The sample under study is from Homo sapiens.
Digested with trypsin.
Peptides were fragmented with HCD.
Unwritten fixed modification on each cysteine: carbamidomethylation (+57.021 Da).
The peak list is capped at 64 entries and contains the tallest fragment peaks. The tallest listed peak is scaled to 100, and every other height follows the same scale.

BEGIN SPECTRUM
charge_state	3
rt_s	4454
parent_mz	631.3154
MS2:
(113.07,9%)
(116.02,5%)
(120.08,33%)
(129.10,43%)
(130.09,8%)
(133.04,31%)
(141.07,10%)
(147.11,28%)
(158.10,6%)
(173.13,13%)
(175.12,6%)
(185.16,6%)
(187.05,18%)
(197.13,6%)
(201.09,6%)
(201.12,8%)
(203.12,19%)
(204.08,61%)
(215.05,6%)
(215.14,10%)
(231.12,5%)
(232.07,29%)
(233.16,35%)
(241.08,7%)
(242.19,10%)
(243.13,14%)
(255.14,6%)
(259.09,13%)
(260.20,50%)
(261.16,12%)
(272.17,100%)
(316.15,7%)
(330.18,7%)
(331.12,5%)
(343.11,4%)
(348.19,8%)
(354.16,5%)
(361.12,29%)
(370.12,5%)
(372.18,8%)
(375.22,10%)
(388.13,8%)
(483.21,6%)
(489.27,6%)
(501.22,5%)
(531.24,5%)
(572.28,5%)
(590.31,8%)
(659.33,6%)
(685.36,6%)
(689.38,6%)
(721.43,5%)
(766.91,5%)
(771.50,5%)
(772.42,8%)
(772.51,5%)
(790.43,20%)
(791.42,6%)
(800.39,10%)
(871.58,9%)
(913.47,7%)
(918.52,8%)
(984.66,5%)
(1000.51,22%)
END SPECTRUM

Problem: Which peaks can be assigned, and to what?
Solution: 129.10: y1-H2O, 130.09: y1-NH3, 133.04: a1, 147.11: y1, 204.08: a2, 232.07: b2, 242.19: y2-H2O, 260.20: y2, 331.12: internal TNN(+0.98), 343.11: b3-H2O, 354.16: internal ELE-H2O, 361.12: b3, 370.12: internal EEE-H2O, 372.18: internal ELE, 375.22: y3, 388.13: internal EEE, 489.27: y4, 501.22: internal ELEE, 590.31: y5, 689.38: y6, 772.42: y7-H2O, 790.43: y7, 918.52: y8

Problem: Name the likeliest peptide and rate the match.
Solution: CAELEEELKTVTNN(+0.98)LK (prob. 98%)

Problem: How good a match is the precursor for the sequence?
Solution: Against the calculated m/z of 631.3154, the error is 0.0 ppm.